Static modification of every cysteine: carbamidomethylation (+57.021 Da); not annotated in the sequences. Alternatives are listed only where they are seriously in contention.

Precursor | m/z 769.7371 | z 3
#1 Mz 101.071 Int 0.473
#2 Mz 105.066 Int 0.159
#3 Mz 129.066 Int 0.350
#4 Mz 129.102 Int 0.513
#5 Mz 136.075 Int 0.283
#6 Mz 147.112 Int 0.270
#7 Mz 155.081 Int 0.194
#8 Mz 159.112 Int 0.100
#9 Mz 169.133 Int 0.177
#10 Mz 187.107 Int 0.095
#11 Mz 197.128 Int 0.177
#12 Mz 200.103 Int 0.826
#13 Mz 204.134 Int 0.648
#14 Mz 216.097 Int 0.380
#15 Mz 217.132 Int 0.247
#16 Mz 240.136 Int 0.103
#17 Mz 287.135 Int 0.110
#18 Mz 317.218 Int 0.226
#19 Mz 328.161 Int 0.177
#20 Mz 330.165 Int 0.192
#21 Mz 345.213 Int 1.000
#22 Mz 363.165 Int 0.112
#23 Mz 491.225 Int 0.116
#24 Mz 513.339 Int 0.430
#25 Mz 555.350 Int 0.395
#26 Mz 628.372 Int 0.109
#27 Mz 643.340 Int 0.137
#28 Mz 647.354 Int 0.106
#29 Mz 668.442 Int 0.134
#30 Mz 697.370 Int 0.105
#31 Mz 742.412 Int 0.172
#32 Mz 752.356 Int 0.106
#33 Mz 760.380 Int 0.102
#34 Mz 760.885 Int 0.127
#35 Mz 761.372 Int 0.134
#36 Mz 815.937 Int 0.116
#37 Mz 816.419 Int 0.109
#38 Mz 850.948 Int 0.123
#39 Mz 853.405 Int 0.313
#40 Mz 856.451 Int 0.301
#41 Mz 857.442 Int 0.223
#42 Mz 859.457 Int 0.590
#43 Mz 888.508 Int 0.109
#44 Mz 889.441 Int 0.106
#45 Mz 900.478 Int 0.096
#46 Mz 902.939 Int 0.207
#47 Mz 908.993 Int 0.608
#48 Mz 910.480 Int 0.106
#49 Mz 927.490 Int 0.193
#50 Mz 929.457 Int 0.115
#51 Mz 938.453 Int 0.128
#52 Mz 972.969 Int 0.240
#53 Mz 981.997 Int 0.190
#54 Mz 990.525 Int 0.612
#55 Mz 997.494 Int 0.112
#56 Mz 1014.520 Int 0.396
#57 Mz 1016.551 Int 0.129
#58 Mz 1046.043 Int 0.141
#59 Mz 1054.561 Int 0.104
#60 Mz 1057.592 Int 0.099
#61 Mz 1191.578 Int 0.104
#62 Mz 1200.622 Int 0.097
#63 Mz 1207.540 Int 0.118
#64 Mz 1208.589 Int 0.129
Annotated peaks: y1 (147.112), y3 (345.213), y5 (555.350), y14^2 (815.937), y15^2 (859.457), y16^2 (908.993), y17^2 (990.525), y18^2 (1054.561), b2 (129.066), b3 (200.103), b4 (328.161), b5 (491.225), b18^2 (981.997), y1-H2O (129.102), y15-NH3^2 (850.948), y16-NH3^2 (900.478), y18-NH3^2 (1046.043), a2 (101.071), internal-VS-CO (159.112), internal-VS (187.107), internal-AQY (363.165), Y immonium (136.075)
Assignment: GAAQYVSNTTEKNQFLPIPTK (confidence 99%)
Modified residues: none; Chemical formula: C103H163N27O33; Precursor mass error: -0.5 ppm; Backbone bonds with an ion: 9 of 20; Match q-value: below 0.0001; Residues whose order the peaks leave open: G1-A2, N8-L16, P17-I18, P19-T20
Likely co-fragmented peptide: SQAEKVGDNYDKIEQVASVSANNDPVIGK/4 at m/z 769.63, with y2 (204.134), b2 (216.097), b3 (287.135), y3 (317.218), y5 (513.339), b6 (643.340), y7 (742.412), y8 (856.451), y9 (927.490), y10 (1014.520), y12 (1200.622)

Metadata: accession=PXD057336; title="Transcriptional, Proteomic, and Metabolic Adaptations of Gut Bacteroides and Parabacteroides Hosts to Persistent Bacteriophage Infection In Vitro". Cleaved with trypsin. Acquisition details: instrument Orbitrap Exploris 480, fragmentation HCD.